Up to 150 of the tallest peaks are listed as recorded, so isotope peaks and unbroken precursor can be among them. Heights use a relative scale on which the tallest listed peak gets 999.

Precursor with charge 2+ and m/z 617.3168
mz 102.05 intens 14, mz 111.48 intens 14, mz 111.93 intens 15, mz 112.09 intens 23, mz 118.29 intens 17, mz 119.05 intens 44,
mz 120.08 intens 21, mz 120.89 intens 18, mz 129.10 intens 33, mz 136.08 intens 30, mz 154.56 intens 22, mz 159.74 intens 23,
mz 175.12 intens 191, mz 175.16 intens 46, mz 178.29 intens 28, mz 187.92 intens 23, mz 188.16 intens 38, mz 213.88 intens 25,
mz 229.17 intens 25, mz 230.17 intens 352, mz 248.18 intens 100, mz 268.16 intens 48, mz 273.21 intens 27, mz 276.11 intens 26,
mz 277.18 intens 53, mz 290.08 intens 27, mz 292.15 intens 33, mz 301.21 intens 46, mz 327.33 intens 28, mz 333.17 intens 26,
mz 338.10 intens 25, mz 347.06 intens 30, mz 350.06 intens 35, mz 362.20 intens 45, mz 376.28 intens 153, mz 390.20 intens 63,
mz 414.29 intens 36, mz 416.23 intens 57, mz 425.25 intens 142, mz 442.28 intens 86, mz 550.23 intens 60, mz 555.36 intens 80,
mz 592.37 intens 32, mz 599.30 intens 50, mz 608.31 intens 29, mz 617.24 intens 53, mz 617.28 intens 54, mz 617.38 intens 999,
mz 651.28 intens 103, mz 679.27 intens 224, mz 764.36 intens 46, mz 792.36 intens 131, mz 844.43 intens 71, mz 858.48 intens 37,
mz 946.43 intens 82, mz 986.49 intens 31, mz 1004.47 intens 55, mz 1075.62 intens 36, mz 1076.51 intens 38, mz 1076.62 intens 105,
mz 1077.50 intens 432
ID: (+229.16)-C(+57.02)C(+57.02)ELPGLR (confident)
Modifications: a TMT 6/10/11-plex tag on the N-terminus, carbamidomethylation on C1 and carbamidomethylation on C2
Mass error: -1.5 ppm
Bond coverage: 6 of 7
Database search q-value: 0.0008
From protein: Collagen alpha-1(XIV) chain (Col14a1, Q80X19)
Protein's organism: Mus musculus
Peak labels: immonium E at 102.05; immonium R-NH3 at 112.09; y1 at 175.12; intact tag at 230.17; int. LPG at 268.16; a1 at 362.20; b1 at 390.20; y4-NH3 at 425.25; y4 at 442.28; b2 at 550.23; y5 at 555.36; prec-H2O++ at 608.31; a3 at 651.28; b3 at 679.27; a4 at 764.36; b4 at 792.36; y7 at 844.43; b6 at 946.43

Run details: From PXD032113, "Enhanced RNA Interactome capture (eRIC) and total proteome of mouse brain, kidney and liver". The sample under study is from Mus musculus. Peptides were generated by digestion with trypsin. Measured on Orbitrap Fusion Lumos.